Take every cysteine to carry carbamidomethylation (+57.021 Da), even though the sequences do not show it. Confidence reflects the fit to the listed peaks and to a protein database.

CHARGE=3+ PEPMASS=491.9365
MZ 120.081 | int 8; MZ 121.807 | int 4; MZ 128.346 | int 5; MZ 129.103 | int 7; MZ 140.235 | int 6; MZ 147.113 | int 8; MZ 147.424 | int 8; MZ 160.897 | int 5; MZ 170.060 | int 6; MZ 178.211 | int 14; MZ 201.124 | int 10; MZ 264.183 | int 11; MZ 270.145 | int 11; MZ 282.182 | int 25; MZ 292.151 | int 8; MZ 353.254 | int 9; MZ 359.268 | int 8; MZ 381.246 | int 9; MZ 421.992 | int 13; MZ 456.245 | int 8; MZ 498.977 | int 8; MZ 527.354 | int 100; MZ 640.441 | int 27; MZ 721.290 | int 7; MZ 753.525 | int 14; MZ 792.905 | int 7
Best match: FSGGNEEILPALVK
Estimated probability: 90%
Close rivals: none in contention
PTMs: none; Elemental formula: C67H108N16O21; Precursor mass error: +0.1 ppm; Explained intensity: 62%; Bond coverage: 5 of 13; Protein match: Trifunctional enzyme subunit alpha, mitochondrial (LOC113493488, A0A7E5VG73); Position in protein: 609-622; Protein's organism: Trichoplusia ni; Stretches of unproven order: F1-E7, P10-A11, L12-V13
Matched peaks: Imm-F at 120.08 | y1-H2O at 129.10 | y1 at 147.11 | y5^2+ at 264.18 | int. LPA at 282.18 | y3 at 359.27 | y5 at 527.35 | y6 at 640.44 | b7 at 721.29 | y7 at 753.53

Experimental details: Species in the dataset: Spodoptera frugiperda and Trichoplusia ni. Conditions of this sample: strain: High Five; material: cells; extract: tryptic peptides, high pH reversed-phase prefractionated; method: MaxQuant Andromeda peak list, HCD FTMS. Peptides were produced with trypsin as the protease. Processing: isotope clusters collapsed and converted to charge 1; other peaks left as measured.